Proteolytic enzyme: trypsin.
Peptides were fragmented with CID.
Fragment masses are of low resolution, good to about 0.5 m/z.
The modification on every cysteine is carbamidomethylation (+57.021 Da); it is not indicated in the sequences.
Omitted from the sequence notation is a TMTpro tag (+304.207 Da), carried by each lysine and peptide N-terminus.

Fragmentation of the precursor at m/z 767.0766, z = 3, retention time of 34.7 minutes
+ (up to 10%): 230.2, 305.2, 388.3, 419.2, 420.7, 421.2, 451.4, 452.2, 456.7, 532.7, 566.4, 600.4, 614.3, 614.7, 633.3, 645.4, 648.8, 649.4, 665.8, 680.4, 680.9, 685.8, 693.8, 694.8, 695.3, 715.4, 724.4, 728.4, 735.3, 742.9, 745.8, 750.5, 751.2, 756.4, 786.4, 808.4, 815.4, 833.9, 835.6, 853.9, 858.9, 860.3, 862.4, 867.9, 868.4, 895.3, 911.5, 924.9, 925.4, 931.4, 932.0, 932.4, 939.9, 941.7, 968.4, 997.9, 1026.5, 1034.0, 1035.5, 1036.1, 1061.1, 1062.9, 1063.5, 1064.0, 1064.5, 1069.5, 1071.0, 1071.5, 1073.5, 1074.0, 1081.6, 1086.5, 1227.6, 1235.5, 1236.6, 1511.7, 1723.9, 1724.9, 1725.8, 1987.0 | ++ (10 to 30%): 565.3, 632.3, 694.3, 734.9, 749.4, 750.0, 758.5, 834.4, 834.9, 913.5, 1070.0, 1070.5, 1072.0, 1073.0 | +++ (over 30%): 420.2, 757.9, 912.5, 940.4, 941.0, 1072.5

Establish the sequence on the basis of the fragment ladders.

Precursor m/z 767.0766, charge 3+, neutral mass 2298.208 Da.

Stepping through the y ions from the C-terminus, beginning from water plus a proton (19.018):
y1 451.4: +432.4 = K(+304.21)
y2 565.3: +113.9 = N
y3 728.4: +163.1 = Y
y5 912.5: +184.1 = a gap (could be A + L/I, or P + S, in either order)
y6 1072.5: +160.0 = C(+57.02)
y7 1235.5: +163.0 = Y
Remaining mass between the last y ion and MH+: 1063.7 = an unassigned stretch

The b series is read from the N-terminus and starts from a proton (1.007):
b1 420.2: +419.2 = D with the terminal +304.21
b3 632.3: +212.1 = a gap (could be D + P, or L/I + V, in either order)
b5 1227.6: +595.3 = a gap (could be K(+304.21) + Y, in either order)

The complement of y 1235.5 lies 432.4 from b 632.3: K(+304.21)

Partial sequence: D<gap 212.1>KYC<gap 184.1>YNK.

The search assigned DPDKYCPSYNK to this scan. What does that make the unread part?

212.1 = PD (calculated 212.080)
184.1 = PS (calculated 184.085)
Total: 2298.214 Da calculated, 2298.208 Da from the precursor.

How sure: 99%
Peak identities:
451.4: y1
565.3: y2
728.4: y3
912.5: y5
1072.5: y6
1235.5: y7
834.4: y8^2+
940.4: y10^2+
420.2: b1
632.3: b3
532.7: b4^2+
1227.6: b5
694.3: b6^2+
786.4: b8^2+
867.9: b9^2+
925.4: b10^2+
931.4: y10-H2O^2+
734.9: b7-NH3^2+
566.4: y2 iso1
633.3: b3 iso1
913.5: y5 iso1
1236.6: y7 iso1